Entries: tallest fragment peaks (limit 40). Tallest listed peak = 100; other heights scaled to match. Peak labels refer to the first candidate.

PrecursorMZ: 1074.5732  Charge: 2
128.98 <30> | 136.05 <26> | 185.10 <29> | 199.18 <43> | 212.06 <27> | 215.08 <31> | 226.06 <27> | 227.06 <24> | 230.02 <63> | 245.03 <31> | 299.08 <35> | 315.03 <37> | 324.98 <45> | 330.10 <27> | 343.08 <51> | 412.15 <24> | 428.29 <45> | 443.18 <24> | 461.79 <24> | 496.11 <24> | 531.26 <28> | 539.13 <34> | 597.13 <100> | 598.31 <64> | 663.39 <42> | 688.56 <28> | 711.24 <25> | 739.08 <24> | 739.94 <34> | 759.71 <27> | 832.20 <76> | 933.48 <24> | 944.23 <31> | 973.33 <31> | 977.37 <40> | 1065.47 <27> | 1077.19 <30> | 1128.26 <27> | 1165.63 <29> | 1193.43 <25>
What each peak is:
y(7)	832.20
y(13)^2	739.08
b(2) +GA	128.98
b(3) +T	230.02
b(4) +L	343.08
y(2)-H2O	226.06
b(3)-H2O	212.06
b(4)-H2O	324.98
b(8)-H2O	711.24
parent-H2O^2	1065.47
imm(Y)	136.05
ID: GATLLSEGIDEMVGIVYRPK [90%]
Theoretical neutral mass: 2147.1296 Da; Precursor mass error: +1.0 ppm; Explained intensity: 30%; Cleavages seen: 5 of 19; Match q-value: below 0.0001; Source protein: U5 small nuclear ribonucleoprotein 200 kDa helicase (Brr2, Q9VUV9); Protein positions: 86-105; Measured neutral mass: 2147.132 Da

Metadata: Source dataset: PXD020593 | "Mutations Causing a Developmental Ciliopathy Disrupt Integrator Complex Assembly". Species listed for the study: Drosophila melanogaster and Homo sapiens. Sample conditions: strain: S2. The digest was prepared with trypsin. Acquisition was done on Orbitrap Fusion. Fragments were measured at unit resolution, so match them within 0.5 m/z.